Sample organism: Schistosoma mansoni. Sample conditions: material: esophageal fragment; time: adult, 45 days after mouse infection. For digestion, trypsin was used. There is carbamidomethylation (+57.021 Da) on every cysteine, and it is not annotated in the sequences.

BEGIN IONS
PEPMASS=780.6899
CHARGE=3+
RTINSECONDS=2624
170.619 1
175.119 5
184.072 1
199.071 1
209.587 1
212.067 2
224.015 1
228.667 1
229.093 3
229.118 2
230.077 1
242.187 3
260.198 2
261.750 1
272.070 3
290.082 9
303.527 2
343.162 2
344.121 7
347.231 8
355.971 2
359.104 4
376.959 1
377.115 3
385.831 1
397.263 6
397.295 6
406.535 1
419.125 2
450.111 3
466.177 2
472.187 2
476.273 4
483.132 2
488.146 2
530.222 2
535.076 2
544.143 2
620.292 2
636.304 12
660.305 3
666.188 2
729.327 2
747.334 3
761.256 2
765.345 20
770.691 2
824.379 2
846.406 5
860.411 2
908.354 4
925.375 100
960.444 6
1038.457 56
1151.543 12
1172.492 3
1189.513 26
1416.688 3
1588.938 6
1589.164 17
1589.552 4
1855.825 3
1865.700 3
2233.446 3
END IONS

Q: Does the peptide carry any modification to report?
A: No.

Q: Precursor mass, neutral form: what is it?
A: Evaluating 3 × (m/z − 1.00728) gives 2339.048 Da.

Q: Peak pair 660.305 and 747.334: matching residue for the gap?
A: Delta = 87.029; match: serine (S) (residue mass 87.032).

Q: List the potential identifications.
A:
* LKECESVNNDLICECESLK (confident)

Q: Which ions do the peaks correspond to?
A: 229.09 [internal-NN], 229.12 [internal-DL], 230.08 [internal-ND], 242.19 [b2+], 260.20 [y2+], 272.07 [internal-EC-H2O], 290.08 [internal-EC], 343.16 [internal-NDL], 344.12 [internal-NND], 347.23 [y3+], 359.10 [internal-CES-H2O], 377.12 [internal-CES], 419.13 [internal-ECE], 450.11 [internal-CEC], 476.27 [y4+], 636.30 [y5+], 660.31 [b5+], 729.33 [b6-H2O+], 747.33 [b6+], 765.35 [y6+], 846.41 [b7+], 908.35 [y7-NH3+], 925.38 [y7+], 960.44 [b8+], 1038.46 [y8+], 1151.54 [y9+], 1172.49 [b10-NH3+], 1189.51 [b10+]

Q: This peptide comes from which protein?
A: Tyrosinase_Cu-bd domain-containing protein (A0A5K4F665), residues 2235 to 2253 (other genes whose proteins hold it: 1).

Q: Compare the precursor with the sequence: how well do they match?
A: The calculated value is m/z 780.6887, and the resulting error is +1.5 ppm.

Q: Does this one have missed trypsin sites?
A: 1 missed: after K2.